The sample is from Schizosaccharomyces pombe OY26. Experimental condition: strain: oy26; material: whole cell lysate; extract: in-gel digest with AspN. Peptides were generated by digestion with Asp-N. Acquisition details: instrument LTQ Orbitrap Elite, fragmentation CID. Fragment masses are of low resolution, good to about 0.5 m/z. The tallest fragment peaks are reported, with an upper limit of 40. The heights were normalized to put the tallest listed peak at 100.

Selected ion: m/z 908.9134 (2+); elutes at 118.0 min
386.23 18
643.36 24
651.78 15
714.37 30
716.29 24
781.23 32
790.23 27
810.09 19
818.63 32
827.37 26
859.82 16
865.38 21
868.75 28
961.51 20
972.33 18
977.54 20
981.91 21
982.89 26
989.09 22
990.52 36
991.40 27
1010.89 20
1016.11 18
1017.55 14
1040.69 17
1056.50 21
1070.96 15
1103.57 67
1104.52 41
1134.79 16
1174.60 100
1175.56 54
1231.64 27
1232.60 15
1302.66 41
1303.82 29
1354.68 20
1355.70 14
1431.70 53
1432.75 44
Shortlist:
#1 DFTVGHEGFLAGAEFGY	99%
Chemical formula: C85H113N19O26 | Monoisotopic mass: 1815.8104 Da | Mass error: +1.0 ppm | Matched intensity: 62% | Bonds covered: 8 of 16 | Species: Schizosaccharomyces pombe | Order not shown by the fragments: D1-V4, G5-F9, F15-G16
What each peak is: {"b11": 1174.60, "b10": 1103.57, "b11+i": 1175.56, "b14": 1431.70, "b14+i": 1432.75, "b10+i": 1104.52, "b13": 1302.66, "b9": 990.52, "b16^2": 818.63, "y7": 714.37, "b13+i": 1303.82, "b9+i": 991.40, "b12": 1231.64, "y8": 827.37, "y6": 643.36, "y13": 1354.68, "y3": 386.23, "b12+i": 1232.60, "y13+i": 1355.70}